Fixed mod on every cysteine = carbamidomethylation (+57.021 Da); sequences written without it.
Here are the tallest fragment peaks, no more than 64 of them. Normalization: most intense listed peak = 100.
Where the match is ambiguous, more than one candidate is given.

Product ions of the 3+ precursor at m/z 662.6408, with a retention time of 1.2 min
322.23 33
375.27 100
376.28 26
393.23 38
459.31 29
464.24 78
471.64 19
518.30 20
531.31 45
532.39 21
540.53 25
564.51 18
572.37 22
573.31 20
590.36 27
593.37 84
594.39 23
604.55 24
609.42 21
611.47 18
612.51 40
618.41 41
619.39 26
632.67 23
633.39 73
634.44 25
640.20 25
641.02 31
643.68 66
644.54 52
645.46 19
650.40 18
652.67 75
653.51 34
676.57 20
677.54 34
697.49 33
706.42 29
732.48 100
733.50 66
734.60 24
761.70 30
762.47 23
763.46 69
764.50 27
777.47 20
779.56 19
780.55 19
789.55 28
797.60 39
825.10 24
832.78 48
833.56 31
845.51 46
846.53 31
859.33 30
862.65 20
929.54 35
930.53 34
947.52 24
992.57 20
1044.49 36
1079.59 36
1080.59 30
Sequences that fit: not identified
Neutral mass: 1984.901 Da

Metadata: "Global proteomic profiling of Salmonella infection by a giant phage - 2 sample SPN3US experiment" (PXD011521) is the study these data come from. The proteins were cleaved with trypsin. Mass spectrometer used: LTQ Orbitrap Velos. Fragments were measured at unit resolution, so match them within 0.5 m/z.